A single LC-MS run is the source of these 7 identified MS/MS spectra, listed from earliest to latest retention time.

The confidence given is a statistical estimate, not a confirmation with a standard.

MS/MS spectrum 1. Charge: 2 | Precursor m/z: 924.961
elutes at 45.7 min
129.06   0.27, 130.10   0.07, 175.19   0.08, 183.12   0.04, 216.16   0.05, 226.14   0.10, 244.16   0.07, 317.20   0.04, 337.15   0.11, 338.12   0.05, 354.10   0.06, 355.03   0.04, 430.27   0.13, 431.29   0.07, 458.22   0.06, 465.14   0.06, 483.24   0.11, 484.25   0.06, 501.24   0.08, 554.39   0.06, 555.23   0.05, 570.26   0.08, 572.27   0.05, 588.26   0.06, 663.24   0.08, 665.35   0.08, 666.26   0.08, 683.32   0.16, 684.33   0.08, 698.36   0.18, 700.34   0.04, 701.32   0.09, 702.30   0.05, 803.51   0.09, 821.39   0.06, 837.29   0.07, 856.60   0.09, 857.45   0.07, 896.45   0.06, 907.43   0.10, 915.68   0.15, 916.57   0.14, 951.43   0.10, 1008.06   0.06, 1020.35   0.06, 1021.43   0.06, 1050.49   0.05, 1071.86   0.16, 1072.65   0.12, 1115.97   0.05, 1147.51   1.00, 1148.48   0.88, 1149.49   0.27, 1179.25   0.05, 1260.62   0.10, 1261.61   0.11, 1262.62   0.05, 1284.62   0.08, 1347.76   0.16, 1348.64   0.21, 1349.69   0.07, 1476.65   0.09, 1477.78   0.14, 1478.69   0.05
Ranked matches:
  ENKESLPVNYEDLAAR at M+1 (prob. 0.99)
Calculated monoisotopic mass: 1846.9061 Da
Species: Xenopus laevis
What each peak is: {"y1": 175.19, "a2": 216.16, "b2-H2O": 226.14, "b2": 244.16, "y3": 317.20, "b3-H2O": 354.10, "y4": 430.27, "b4-H2O": 483.24, "b4": 501.24, "b5-H2O": 570.26, "b5": 588.26, "y12-H2O^2": 665.35, "b6-H2O": 683.32, "b6": 701.32, "b6+i": 702.30, "y7": 837.29, "parent-H2O^2": 915.68, "y8": 951.43, "y9": 1050.49, "y10": 1147.51, "y10+i": 1148.48, "y11": 1260.62, "y12": 1347.76, "y13": 1476.65}

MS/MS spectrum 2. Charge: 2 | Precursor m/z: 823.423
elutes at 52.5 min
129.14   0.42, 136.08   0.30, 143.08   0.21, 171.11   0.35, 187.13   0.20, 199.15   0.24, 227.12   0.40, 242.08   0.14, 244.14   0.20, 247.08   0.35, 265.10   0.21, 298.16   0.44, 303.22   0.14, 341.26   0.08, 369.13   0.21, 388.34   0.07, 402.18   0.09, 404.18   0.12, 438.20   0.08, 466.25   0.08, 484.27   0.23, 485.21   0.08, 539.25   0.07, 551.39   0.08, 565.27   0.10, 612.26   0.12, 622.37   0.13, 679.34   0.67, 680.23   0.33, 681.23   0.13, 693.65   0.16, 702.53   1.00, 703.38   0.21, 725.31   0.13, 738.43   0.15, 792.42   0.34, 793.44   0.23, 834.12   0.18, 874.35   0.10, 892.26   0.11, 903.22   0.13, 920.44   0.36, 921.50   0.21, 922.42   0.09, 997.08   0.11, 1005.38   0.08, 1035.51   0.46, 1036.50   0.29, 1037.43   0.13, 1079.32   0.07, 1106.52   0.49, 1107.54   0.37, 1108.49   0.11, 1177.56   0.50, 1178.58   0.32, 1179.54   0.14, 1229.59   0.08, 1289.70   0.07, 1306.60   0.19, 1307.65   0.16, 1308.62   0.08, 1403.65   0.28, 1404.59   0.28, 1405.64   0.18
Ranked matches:
  GLAPEAADQIGGYVQR at M+1 (prob. 0.99)
Calculated monoisotopic mass: 1643.8267 Da
What each peak is: {"immonium Y": 136.08, "a2": 143.08, "b2": 171.11, "b3": 242.08, "y2": 303.22, "y3": 402.18, "b6": 539.25, "y4": 565.27, "y5": 622.37, "y6": 679.34, "y6+i": 680.23, "y13^2": 702.53, "b8": 725.31, "y7": 792.42, "y7+i": 793.44, "y8": 920.44, "y8+i": 921.50, "b11-H2O": 1005.38, "y9": 1035.51, "y9+i": 1036.50, "y10": 1106.52, "y10+i": 1107.54, "y11": 1177.56, "y11+i": 1178.58, "y12-NH3": 1289.70, "y12": 1306.60, "y12+i": 1307.65, "y13": 1403.65, "y13+i": 1404.59}

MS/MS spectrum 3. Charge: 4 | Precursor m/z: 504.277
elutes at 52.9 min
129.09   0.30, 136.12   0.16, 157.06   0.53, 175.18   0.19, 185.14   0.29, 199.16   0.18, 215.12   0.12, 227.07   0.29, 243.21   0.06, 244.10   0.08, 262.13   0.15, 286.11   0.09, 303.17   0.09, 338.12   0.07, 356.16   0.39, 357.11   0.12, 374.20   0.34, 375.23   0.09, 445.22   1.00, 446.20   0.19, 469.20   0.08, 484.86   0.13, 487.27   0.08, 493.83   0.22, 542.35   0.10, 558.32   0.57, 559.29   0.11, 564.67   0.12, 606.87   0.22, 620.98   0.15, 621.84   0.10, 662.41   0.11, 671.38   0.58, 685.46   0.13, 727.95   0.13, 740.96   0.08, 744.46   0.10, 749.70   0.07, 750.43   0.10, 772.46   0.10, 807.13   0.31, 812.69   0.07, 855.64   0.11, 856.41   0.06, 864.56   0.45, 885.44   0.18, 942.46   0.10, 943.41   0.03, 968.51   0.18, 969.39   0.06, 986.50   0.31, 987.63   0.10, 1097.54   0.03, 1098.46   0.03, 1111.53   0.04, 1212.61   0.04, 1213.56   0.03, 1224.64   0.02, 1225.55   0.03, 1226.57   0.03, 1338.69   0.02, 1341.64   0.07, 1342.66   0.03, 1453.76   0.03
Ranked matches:
  DKGRDTVLTPEELLAAQR at M+2 (prob. 0.98)
Calculated monoisotopic mass: 2011.0698 Da
What each peak is: {"y1-H2O": 157.06, "y1": 175.18, "b2-NH3": 227.07, "b2": 244.10, "y2-NH3": 286.11, "y2": 303.17, "y3-H2O": 356.16, "y3-H2O+i": 357.11, "y3": 374.20, "y3+i": 375.23, "y4": 445.22, "y4+i": 446.20, "b9-H2O^2": 484.86, "b9^2": 493.83, "b10^2": 542.35, "y5": 558.32, "y5+i": 559.29, "y10^2 or b16-H2O^3": 564.67, "b11^2": 606.87, "y11^2": 620.98, "b12-H2O^2": 662.41, "y6": 671.38, "b13^2": 727.95, "a7": 744.46, "b7": 772.46, "b16^2": 855.64, "b8": 885.44, "b9-H2O": 968.51, "b9-H2O+i": 969.39, "b9": 986.50, "b9+i": 987.63, "b11": 1212.61, "b11+i": 1213.56, "b12": 1341.64, "b12+i": 1342.66}

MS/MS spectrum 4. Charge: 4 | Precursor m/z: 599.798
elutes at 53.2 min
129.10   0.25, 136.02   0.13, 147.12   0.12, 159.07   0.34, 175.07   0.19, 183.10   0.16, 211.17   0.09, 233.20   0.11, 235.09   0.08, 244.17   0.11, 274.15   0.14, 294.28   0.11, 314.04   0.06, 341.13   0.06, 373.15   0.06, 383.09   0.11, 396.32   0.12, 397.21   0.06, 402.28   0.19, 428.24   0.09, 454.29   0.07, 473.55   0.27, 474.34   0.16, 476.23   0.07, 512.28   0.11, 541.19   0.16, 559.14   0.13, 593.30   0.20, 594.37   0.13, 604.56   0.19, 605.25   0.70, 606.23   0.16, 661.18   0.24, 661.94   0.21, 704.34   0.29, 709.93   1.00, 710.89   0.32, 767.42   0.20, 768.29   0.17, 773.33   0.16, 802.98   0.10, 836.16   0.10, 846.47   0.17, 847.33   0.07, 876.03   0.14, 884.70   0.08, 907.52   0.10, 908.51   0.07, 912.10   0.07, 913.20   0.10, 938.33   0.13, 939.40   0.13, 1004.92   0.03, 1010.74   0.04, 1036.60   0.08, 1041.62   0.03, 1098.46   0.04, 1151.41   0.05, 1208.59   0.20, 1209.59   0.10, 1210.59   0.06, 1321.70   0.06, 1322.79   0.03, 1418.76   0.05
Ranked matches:
  RM[+15.9949]ATEVSADPLGDEWKGYVVR at M+1 (prob. 0.99)
Calculated monoisotopic mass: 2394.1638 Da
Species: Xenopus laevis
What each peak is: {"a1": 129.10, "immonium Y": 136.02, "immonium W": 159.07, "y1": 175.07, "y2": 274.15, "y3": 373.15, "b7^2": 396.32, "y7^2": 454.29, "y12^3": 473.55, "b4": 476.23, "y13^3": 512.28, "y5": 593.30, "b5": 605.25, "b5+i": 606.23, "y11^2": 661.18, "b6": 704.34, "y12^2": 709.93, "y13^2": 767.42, "b7-H2O": 773.33, "y14^2": 802.98, "y15^2": 846.47, "y7": 907.52, "y7+i": 908.51, "y8": 1036.60, "y9": 1151.41, "y10": 1208.59, "y10+i": 1209.59, "y11": 1321.70, "y11+i": 1322.79, "y12": 1418.76}

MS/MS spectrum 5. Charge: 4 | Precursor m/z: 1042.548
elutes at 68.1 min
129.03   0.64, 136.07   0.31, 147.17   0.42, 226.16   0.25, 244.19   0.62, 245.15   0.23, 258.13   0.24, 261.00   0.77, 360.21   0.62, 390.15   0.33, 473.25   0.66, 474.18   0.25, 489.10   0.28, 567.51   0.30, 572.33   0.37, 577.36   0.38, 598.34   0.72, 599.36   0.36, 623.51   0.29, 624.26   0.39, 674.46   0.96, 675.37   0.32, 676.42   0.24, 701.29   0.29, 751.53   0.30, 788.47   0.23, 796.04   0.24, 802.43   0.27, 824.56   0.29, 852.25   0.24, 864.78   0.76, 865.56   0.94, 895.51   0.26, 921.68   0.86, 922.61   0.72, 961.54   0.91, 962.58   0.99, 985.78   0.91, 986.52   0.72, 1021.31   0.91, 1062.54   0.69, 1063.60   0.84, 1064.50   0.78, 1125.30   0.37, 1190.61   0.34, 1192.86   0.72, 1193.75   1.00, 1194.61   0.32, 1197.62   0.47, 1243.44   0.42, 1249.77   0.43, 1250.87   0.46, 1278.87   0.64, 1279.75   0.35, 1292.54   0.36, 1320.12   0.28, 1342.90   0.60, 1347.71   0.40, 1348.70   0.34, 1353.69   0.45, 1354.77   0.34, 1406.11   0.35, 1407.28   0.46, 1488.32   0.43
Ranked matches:
  RVVKDPAMVHLTPGVQIQAGGDDLGQQYQTPYEVIVNK at M+3 (prob. 0.98)
Calculated monoisotopic mass: 4163.1474 Da
Species: Xenopus laevis
What each peak is: {"immonium Y": 136.07, "y1": 147.17, "y2": 261.00, "y3": 360.21, "y4": 473.25, "y4+i": 474.18, "b10^2": 567.51, "y5": 572.33, "b5": 598.34, "b5+i": 599.36, "b12^2": 674.46, "y6": 701.29, "b14^2": 751.53, "b23^3": 796.04, "b26^3": 895.51, "b17^2": 921.68, "y8": 961.54, "b18^2": 985.78, "b19^2": 1021.31, "y9": 1062.54, "y10": 1190.61, "b24^2": 1249.77, "b12": 1347.71, "b12+i": 1348.70, "y11": 1353.69, "y11+i": 1354.77, "b27^2": 1406.11}

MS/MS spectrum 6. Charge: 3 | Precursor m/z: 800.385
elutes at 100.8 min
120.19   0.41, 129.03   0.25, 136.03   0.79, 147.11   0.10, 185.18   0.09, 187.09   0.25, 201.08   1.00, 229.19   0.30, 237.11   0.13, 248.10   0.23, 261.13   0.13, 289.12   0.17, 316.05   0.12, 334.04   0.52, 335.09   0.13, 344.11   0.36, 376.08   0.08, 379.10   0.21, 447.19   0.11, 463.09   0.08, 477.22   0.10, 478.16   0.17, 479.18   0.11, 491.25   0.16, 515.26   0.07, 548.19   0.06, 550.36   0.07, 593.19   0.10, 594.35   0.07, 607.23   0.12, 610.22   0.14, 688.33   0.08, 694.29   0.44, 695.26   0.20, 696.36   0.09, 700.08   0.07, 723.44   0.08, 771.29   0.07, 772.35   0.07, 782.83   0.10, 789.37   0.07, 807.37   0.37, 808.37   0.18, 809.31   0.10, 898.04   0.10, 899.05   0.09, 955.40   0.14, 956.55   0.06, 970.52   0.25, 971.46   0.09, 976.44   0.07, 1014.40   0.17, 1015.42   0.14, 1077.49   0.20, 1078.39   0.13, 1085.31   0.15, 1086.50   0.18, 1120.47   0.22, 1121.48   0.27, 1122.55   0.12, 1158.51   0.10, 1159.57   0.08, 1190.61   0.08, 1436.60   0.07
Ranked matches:
  DIDFLTEKDYSTYLSEVMTK at M+1 (prob. 0.99)
Calculated monoisotopic mass: 2397.1298 Da
Species: Xenopus laevis
What each peak is: {"immonium F": 120.19, "y1-H2O": 129.03, "immonium Y": 136.03, "y1": 147.11, "a2": 201.08, "b2": 229.19, "y2": 248.10, "a3": 316.05, "b3": 344.11, "y3": 379.10, "a4": 463.09, "y4": 478.16, "b4": 491.25, "y5": 607.23, "y6": 694.29, "y6+i": 695.26, "y13^2": 782.83, "y7-H2O": 789.37, "y7": 807.37, "y7+i": 808.37, "y15^2": 898.04, "y8": 970.52, "y8+i": 971.46, "b9": 1077.49, "b9+i": 1078.39, "y18^2": 1085.31, "y10": 1158.51, "y10+i": 1159.57, "y12": 1436.60}

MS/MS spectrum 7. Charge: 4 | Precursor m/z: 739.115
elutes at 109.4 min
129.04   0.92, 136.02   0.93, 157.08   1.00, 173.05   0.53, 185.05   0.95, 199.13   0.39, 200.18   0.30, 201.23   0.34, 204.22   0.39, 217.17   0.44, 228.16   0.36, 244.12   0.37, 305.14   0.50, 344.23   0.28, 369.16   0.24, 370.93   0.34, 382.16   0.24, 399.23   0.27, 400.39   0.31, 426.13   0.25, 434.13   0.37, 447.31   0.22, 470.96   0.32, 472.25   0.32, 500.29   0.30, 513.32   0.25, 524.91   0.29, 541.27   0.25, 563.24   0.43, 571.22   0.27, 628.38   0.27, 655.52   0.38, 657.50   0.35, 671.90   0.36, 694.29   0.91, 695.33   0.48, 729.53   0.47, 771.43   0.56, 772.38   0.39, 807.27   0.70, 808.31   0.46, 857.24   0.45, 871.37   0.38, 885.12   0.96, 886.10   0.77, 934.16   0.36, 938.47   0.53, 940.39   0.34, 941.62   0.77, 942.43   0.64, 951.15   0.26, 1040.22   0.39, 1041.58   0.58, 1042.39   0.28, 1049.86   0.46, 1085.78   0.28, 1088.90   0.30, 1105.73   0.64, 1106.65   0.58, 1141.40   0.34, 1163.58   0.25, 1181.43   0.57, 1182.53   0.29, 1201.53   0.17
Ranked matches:
  ALVDTATAGASLLNLCEKGDAMIMEETGK at M+1 (prob. 0.99)
Calculated monoisotopic mass: 2951.4290 Da
What each peak is: {"y1-H2O": 129.04, "a2": 157.08, "b2": 185.05, "y2": 204.22, "y3": 305.14, "b4-NH3": 382.16, "b4": 399.23, "y4": 434.13, "b5": 500.29, "y5": 563.24, "b6": 571.22, "y6": 694.29, "y6+i": 695.33, "y14^2": 771.43, "y7": 807.27, "y7+i": 808.31, "b10": 871.37, "y16^2": 885.12, "y8": 938.47, "b11-H2O": 940.39, "y17^2": 941.62, "y19^2": 1041.58, "y21^2": 1105.73, "y22^2": 1141.40, "y11": 1181.43, "y11+i": 1182.53}

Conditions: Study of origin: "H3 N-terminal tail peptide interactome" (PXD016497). The sample was prepared from Xenopus laevis. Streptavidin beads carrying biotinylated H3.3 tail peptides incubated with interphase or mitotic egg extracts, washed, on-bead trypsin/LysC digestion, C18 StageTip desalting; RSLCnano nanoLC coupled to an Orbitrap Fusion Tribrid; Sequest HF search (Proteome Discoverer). Experimental condition: material: egg extract; extract: biotinylated H3.3 N-terminal tail peptide pull-down, streptavidin beads. The enzyme used for digestion was trypsin. The experiment used HCD for fragmentation. Fragment m/z values are accurate only to about 0.5.